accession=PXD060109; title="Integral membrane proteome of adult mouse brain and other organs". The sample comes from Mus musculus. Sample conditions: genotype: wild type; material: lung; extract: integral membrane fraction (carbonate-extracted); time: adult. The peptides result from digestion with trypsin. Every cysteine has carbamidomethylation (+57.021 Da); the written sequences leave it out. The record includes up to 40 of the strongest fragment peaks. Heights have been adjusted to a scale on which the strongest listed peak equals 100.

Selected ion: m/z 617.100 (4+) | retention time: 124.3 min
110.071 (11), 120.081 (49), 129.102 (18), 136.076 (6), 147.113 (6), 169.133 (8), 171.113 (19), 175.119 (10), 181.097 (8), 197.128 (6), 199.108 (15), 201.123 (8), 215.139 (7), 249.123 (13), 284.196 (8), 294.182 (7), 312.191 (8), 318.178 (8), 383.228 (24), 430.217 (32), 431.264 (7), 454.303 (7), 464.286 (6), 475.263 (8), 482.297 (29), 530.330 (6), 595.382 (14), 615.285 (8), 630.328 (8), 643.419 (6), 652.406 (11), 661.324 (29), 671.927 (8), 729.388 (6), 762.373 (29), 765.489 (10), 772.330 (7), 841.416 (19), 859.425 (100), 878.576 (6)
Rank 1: PTLAVIGLIKPLGSM(+15.99)VPTGETQAR
Chance of being right: 0.75
Lower-ranked matches: PTLAVIGLIKP(+15.99)LGSMVPTGETQAR [0.25]
Positional isomers that this scan does not fully resolve.
Protein: Flavin-containing monooxygenase 1 (Fmo1, P50285)
Protein's organism: Mus musculus
Neutral mass: 2464.371 Da
Ions assigned (first sequence): 175.119 -> y1 | 475.263 -> y4 | 661.324 -> y6 | 762.373 -> y7 | 859.425 -> y8 | 430.217 -> y8++ | 199.108 -> b2 | 312.191 -> b3 | 383.228 -> b4 | 482.297 -> b5 | 595.382 -> b6 | 652.406 -> b7 | 765.489 -> b8 | 878.576 -> b9 | 841.416 -> y8-H2O | 181.097 -> b2-H2O | 294.182 -> b3-H2O | 464.286 -> b5-H2O | 671.927 -> b14-H2O++ | 171.113 -> a2 | 284.196 -> a3 | 454.303 -> a5 | 169.133 -> internal-VP-CO | 197.128 -> internal-VP | 215.139 -> internal-TL